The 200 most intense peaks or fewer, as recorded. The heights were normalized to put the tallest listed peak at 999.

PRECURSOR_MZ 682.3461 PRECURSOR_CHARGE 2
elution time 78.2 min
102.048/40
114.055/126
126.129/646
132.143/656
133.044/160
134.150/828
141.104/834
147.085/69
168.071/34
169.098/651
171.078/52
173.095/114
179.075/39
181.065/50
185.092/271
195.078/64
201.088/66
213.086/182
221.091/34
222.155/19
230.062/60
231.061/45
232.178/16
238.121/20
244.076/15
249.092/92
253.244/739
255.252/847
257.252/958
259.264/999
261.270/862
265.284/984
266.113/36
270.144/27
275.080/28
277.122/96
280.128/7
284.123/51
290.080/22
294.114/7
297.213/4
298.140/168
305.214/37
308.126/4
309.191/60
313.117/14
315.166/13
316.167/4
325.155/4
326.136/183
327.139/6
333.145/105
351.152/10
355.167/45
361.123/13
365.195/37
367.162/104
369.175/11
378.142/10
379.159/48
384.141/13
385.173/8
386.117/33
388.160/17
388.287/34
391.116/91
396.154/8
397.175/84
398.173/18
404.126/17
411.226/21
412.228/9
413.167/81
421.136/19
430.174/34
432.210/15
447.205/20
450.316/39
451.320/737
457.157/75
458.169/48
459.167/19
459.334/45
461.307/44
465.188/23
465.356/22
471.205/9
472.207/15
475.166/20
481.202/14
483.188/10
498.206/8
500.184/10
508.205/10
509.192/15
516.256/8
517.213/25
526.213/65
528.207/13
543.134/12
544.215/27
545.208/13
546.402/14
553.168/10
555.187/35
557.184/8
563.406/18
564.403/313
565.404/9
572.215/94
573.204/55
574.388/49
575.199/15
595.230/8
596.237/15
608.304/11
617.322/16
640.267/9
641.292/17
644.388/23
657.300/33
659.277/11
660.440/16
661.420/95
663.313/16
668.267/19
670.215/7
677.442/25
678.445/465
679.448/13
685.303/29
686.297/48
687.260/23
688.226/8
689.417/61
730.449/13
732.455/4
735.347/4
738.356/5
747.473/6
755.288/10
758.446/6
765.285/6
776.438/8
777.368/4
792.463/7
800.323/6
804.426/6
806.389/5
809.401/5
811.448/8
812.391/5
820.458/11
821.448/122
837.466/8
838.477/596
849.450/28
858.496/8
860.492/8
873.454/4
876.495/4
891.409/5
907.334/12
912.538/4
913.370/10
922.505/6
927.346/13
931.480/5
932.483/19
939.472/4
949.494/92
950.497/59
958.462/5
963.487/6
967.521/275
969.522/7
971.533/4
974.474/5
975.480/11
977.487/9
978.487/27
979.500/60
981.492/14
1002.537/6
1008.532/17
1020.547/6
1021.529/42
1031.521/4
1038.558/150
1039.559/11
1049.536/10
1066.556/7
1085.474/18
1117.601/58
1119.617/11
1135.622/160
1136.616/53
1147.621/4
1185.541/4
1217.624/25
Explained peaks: 451.32 (y1) | 564.40 (y2) | 678.45 (y3) | 838.48 (y4) | 967.52 (y5) | 1038.56 (y6) | 1135.62 (y7) | 114.06 (b1) | 326.14 (b3) | 397.18 (b4) | 526.21 (b5) | 913.37 (b8) | 660.44 (y3-H2O) | 661.42 (y3-NH3) | 821.45 (y4-NH3) | 411.23 (y4-NH3 2+) | 1020.55 (y6-H2O) | 1021.53 (y6-NH3) | 1117.60 (y7-H2O) | 308.13 (b3-H2O) | 379.16 (b4-H2O) | 508.21 (b5-H2O) | 201.09 (a2) | 298.14 (a3) | 369.18 (a4) | 284.12 (int. DPA) | 404.13 (int. EC(+57.02)N) | 413.17 (int. DPAE) | 458.17 (int. PAEC(+57.02)) | 572.22 (int. PAEC(+57.02)N) | 133.04 (immonium C(cam)) | 305.21 (intact tag) | 126.13 (reporter ion) | 132.14 (reporter ion) | 134.15 (reporter ion) | 327.14 (b3 M+1) | 565.40 (y2 M+1) | 679.45 (y3 M+1) | 1039.56 (y6 M+1) | 1136.62 (y7 M+1)
Call: (+42.01)-ADPAEC(+57.02)NIK(+304.21) [0.99]
Formula: C51[13C]7H95N13[15N]2O20S
Calculated monoisotopic mass: 1362.6774 Da
Intensity explained: 38%
Bonds covered: 8 of 8
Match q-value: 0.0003
Neutral mass: 1362.678 Da
Order not fixed by the main ion series: none

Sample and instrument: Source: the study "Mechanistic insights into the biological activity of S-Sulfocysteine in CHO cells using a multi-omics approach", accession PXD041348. The sample was obtained from Cricetulus griseus. The proteins were cleaved with trypsin. The data come from timsTOF Pro.